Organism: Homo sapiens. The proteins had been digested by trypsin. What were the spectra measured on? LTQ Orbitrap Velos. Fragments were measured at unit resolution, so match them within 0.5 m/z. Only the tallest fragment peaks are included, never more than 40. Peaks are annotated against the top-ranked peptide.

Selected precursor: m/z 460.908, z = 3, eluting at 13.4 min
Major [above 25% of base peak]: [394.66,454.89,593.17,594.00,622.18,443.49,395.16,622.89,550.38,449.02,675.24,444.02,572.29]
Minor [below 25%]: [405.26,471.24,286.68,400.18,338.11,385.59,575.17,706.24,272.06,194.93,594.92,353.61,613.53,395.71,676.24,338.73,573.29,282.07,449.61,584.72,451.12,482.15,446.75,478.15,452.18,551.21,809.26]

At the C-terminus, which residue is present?
R (arginine).

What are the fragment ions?
394.66: y7++, 454.89: prec-H2O+++, 593.17: b6, 622.18: y12++, 550.38: y10++, 675.24: y6, 572.29: y5, 405.26: b8++, 471.24: y4, 286.68: y5++, 400.18: y3, 338.11: y6++, 385.59: y7-H2O++, 575.17: b6-H2O, 706.24: b7, 272.06: y2, 194.93: b2, 353.61: b7++, 676.24: y6 isotope, 573.29: y5 isotope, 282.07: b3, 584.72: y11-H2O++, 482.15: b10-H2O++, 446.75: b9-H2O++, 478.15: b5, 809.26: b8

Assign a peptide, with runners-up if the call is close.
HGSPVDICTAKPR
Est. probability: 99%

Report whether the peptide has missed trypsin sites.
No.

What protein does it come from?
Antithrombin-III (SERPINC1, P01008), residues 33 to 45.

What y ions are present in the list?
y2, y3, y4, y5, y6, y7, y10 and y12.

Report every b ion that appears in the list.
b2, b3, b5, b6, b7 and b8.